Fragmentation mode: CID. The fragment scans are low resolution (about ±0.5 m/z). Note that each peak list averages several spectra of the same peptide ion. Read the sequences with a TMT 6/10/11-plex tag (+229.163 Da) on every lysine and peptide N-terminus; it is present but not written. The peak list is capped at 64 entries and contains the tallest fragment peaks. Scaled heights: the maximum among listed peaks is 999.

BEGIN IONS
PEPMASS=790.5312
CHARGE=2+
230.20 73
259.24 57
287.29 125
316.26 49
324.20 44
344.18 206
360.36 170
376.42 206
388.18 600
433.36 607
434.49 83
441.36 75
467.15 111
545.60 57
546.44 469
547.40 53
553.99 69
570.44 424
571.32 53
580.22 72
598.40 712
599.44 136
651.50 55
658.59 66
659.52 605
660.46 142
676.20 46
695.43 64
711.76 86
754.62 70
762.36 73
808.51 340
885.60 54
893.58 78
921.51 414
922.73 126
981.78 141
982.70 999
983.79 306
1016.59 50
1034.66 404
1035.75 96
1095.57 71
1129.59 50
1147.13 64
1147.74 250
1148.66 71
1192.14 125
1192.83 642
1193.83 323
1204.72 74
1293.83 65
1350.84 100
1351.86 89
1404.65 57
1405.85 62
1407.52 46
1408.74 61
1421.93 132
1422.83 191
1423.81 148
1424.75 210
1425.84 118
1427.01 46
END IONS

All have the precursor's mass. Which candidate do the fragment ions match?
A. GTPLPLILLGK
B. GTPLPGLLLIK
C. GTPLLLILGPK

Option A.

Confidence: 0.99
Labelled peaks:
| m/z | ion |
|---|---|
| 259.24 | a1 |
| 287.29 | b1 |
| 360.36 | a2 |
| 376.42 | y1 |
| 388.18 | b2 |
| 433.36 | y2 |
| 434.49 | y2 13C |
| 467.15 | b3-H2O |
| 546.44 | y3 |
| 547.40 | y3 13C |
| 570.44 | a4 |
| 598.40 | b4 |
| 599.44 | b4 13C |
| 659.52 | y4 |
| 660.46 | y4 13C |
| 695.43 | b5 |
| 754.62 | y5-H2O |
| 808.51 | b6 |
| 885.60 | y6 |
| 893.58 | a7 |
| 921.51 | b7 |
| 982.70 | y7 |
| 983.79 | y7 13C |
| 1016.59 | b8-H2O |
| 1034.66 | b8 |
| 1035.75 | b8 13C |
| 1147.74 | b9 |
| 1148.66 | b9 13C |
| 1192.83 | y9 |
| 1193.83 | y9 13C |
| 1204.72 | b10 |
| 1293.83 | y10 |